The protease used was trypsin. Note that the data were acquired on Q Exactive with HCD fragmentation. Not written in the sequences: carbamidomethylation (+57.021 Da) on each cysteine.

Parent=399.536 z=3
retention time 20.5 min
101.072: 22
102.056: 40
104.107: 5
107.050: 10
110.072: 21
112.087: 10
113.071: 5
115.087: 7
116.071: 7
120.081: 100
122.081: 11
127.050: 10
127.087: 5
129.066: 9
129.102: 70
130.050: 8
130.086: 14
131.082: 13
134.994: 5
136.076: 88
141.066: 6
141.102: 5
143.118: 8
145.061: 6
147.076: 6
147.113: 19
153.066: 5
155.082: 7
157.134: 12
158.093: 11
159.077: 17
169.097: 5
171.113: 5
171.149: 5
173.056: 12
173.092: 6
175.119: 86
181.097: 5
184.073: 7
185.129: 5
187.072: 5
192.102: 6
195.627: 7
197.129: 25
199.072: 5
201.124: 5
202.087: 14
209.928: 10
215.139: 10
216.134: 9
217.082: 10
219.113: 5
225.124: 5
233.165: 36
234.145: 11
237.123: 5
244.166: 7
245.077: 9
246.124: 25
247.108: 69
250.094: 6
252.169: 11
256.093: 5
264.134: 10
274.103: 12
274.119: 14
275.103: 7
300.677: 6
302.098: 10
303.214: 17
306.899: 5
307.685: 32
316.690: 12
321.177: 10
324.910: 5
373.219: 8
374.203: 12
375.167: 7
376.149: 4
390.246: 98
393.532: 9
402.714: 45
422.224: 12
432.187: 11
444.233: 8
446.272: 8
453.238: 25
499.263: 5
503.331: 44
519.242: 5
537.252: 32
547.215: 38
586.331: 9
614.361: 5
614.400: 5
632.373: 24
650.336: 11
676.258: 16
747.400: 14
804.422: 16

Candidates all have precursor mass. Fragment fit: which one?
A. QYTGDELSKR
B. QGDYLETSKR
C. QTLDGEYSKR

Which one? A, QYTGDELSKR. b and y ions with a match: 13 for A, 4 for B and 4 for C.

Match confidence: 99%
Assigned peaks: {"390.246": "y3", "136.076": "Imm-Y", "175.119": "y1", "402.714": "y7 2+", "503.331": "y4", "102.056": "Imm-E", "547.215": "b5-H2O", "307.685": "y5-H2O 2+", "453.238": "y8 2+", "632.373": "y5", "101.072": "a1", "159.077": "int(TG)", "303.214": "y2", "676.258": "b6-H2O", "804.422": "y7", "747.400": "y6", "274.119": "b2-H2O", "131.082": "int(TG-CO)", "316.690": "y5 2+", "274.103": "int(TGD)", "374.203": "y6 2+", "173.056": "int(GD)", "252.169": "y4 2+", "432.187": "b4-H2O", "158.093": "y1-NH3", "302.098": "int(GDE)", "217.082": "int(DE-CO)", "264.134": "a2", "112.087": "Imm-R-NH3", "245.077": "int(DE)", "216.134": "int(SK)", "393.532": "p-H2O 3+", "444.233": "y8-H2O 2+", "373.219": "y3-NH3", "375.167": "b3-H2O", "195.627": "y3 2+", "275.103": "b2-NH3", "145.061": "int(GD-CO)", "141.066": "int(TG-H2O)", "614.361": "y5-H2O", "256.093": "int(TGD-H2O)", "201.124": "int(LS)", "376.149": "b3-NH3"}